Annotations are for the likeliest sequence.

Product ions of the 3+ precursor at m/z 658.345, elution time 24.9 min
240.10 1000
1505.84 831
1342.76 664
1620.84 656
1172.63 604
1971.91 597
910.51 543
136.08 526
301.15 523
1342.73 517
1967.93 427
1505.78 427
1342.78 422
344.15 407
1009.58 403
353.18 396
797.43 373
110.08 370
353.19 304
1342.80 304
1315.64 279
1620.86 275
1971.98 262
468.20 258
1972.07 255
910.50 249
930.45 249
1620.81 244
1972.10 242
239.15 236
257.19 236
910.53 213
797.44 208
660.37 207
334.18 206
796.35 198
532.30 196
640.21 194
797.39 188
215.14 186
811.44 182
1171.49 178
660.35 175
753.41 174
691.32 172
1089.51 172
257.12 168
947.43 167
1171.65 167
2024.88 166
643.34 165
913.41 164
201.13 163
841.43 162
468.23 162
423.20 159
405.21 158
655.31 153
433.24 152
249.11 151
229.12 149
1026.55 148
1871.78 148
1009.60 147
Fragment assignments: 532.30 is y5, 660.37 is y6 +Q, 797.43 is y7 +H, 910.51 is y8 +I, 1009.58 is y9 +V, 1172.63 is y10 +Y, 1342.76 is y12 +GI, 753.41 is y13^2 +Y, 1620.84 is y14 +D, 240.10 is b2 +(-17.03)-QQ, 353.18 is b3 +L, 468.20 is b4 +D, 643.34 is y6-NH3, 947.43 is b8-NH3, 433.24 is internal GIYV
Shortlist:
  (-17.03)-QQLDYGIYVIHQAEGKK, probability 99%
Mods: cyclisation to pyroglutamate on the N-terminus; Chemical formula: C90H137N23O27; Calculated monoisotopic mass: 1972.0054 Da; Explained intensity: 32%; Bonds covered: 10 of 16; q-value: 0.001; Protein: Beta-1,4-galactosyltransferase 4 (B4GALT4, O60513); Residues: 151-167; Organism: Homo sapiens; Stretches of unproven order: Q1-Q2, G6-I7, A13-K17

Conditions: The biological source of the sample is Homo sapiens. The sample: run type: fraction series; strain: IHW09072; material: HLA-homozygous B lymphoblastoid cells; medium: RPMI with 15% fetal bovine serum and sodium pyruvate; extract: HLA-DQ-bound peptides (SPVL3 antibody affinity eluate); fraction: RP-HPLC fraction 23. Protease digestion: not performed. Acquisition was done on TripleTOF 5600.